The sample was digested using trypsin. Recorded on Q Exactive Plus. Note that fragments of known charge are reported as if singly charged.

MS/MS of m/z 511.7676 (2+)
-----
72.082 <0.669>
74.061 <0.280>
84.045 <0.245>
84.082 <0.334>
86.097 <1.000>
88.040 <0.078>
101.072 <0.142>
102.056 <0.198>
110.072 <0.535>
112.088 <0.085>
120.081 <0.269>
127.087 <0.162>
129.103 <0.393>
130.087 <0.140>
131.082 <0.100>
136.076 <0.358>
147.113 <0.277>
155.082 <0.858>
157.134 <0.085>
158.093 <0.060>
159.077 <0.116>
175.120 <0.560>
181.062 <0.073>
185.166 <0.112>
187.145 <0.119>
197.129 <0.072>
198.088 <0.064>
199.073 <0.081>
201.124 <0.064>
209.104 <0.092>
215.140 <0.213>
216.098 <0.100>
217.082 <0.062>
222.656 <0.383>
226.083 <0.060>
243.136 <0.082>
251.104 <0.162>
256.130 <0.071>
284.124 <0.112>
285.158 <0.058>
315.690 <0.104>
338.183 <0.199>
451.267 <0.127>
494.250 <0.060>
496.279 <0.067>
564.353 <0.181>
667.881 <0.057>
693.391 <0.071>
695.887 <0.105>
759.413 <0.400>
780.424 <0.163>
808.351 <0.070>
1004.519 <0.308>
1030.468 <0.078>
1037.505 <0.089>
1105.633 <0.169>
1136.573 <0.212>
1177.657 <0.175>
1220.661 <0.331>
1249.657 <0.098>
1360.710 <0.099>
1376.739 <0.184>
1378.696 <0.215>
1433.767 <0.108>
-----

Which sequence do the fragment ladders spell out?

With a charge of 2+, the precursor at m/z 511.7676 amounts to 1021.521 Da as a neutral molecule.

y ions read from the C-terminal end; the starting point is water plus a proton (19.018):
y1 175.120: +156.102 = R
y2 338.183: +163.063 = Y
y3 451.267: +113.084 = L/I
y4 564.353: +113.086 = L/I
y5 693.391: +129.038 = E
y6 780.424: +87.033 = S
Gap between the last y ion and the whole peptide (MH+): 242.10 = possibly N + Q

That gives <242.10>SELLYR; these steps do not settle the rest. Read L as L or I.

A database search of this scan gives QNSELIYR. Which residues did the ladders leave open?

242.10 Da is QN, whose residues add up to 242.102.
Total: 1021.519 Da calculated, 1021.521 Da from the precursor.

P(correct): 99%
Peak identities:
- 175.12: y1
- 338.18: y2
- 451.27: y3
- 564.35: y4
- 693.39: y5
- 780.42: y6
- 158.09: y1-NH3
- 226.08: b2-NH3
- 101.07: a1
- 84.05: E-H2O immonium
- 86.10: L/I immonium
- 102.06: E immonium
- 112.09: R-NH3 immonium
- 136.08: Y immonium